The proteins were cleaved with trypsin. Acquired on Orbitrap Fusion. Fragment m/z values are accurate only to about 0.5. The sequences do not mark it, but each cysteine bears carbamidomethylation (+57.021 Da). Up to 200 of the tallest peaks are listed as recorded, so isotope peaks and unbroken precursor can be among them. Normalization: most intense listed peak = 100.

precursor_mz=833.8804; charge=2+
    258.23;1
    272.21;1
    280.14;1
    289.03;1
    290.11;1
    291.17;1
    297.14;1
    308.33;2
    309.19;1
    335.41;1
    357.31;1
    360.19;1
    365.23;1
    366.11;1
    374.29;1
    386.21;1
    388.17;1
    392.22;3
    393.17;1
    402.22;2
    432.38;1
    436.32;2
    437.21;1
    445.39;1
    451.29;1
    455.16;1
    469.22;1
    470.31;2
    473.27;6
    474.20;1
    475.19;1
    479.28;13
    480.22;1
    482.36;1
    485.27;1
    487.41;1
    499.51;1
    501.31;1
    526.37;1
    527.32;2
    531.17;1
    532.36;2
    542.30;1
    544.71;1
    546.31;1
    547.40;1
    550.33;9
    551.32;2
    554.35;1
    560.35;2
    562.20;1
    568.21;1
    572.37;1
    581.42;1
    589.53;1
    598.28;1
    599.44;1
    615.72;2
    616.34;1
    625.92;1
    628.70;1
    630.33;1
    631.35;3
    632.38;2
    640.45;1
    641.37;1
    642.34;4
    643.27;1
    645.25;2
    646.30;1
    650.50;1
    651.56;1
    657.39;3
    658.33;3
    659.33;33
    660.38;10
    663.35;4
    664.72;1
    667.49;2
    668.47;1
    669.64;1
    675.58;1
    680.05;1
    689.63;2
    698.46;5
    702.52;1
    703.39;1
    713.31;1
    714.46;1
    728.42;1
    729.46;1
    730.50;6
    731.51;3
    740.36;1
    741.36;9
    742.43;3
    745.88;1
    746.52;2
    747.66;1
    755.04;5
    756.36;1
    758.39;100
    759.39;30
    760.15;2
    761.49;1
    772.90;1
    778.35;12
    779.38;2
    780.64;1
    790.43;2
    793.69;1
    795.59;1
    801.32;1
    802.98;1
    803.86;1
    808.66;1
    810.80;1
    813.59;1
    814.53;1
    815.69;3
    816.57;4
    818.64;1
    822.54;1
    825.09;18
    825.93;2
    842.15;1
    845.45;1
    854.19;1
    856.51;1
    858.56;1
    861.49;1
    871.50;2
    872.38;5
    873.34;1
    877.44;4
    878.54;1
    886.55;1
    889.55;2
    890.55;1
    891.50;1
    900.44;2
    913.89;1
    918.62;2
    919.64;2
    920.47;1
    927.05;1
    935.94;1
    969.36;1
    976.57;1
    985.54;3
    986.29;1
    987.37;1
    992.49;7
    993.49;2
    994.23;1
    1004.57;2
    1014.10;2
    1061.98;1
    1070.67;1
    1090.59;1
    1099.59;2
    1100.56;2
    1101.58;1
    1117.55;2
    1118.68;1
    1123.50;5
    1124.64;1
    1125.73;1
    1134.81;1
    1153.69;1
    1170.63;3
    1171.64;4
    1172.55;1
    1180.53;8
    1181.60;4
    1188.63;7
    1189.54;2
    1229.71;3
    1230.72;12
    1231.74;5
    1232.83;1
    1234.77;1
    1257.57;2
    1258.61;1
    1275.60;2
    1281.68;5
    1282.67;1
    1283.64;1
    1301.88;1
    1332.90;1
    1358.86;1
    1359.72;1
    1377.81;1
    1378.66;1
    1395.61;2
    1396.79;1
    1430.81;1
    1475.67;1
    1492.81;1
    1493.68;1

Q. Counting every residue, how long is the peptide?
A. Residues: 16.

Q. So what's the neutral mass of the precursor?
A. 1665.746 Da [(m/z − 1.00728) × 2].

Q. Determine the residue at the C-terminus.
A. Arginine [R].

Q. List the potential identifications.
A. SAINTGMDVDLASGCR (0.99)

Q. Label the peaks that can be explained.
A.
* 392.22 = y3
* 393.17 = y3 isotope
* 479.28 = y4
* 480.22 = y4 isotope
* 550.33 = y5
* 551.32 = y5 isotope
* 645.25 = y6-H2O
* 646.30 = y6-H2O isotope
* 657.39 = b7-H2O
* 663.35 = y6
* 698.46 = y13++
* 755.04 = y14++
* 778.35 = y7
* 779.38 = y7 isotope
* 825.09 = parent-H2O++
* 871.50 = b9-H2O
* 872.38 = b9-NH3
* 873.34 = b9-NH3 isotope
* 877.44 = y8
* 878.54 = y8 isotope
* 889.55 = b9
* 890.55 = b9 isotope
* 992.49 = y9
* 993.49 = y9 isotope
* 1100.56 = b11-NH3
* 1101.58 = b11-NH3 isotope
* 1117.55 = b11
* 1118.68 = b11 isotope
* 1123.50 = y10
* 1124.64 = y10 isotope
* 1170.63 = b12-H2O
* 1171.64 = b12-NH3
* 1172.55 = b12-NH3 isotope
* 1180.53 = y11
* 1181.60 = y11 isotope
* 1188.63 = b12
* 1189.54 = b12 isotope
* 1281.68 = y12
* 1282.67 = y12 isotope
* 1395.61 = y13
* 1396.79 = y13 isotope

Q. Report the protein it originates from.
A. short-chain-enoyl-CoA hydratase (B2M23_07590, A0AAC9QTL3), residues 210 to 225; number of other genes with the same peptide: 2.

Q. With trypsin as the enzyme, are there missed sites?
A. The peptide contains none.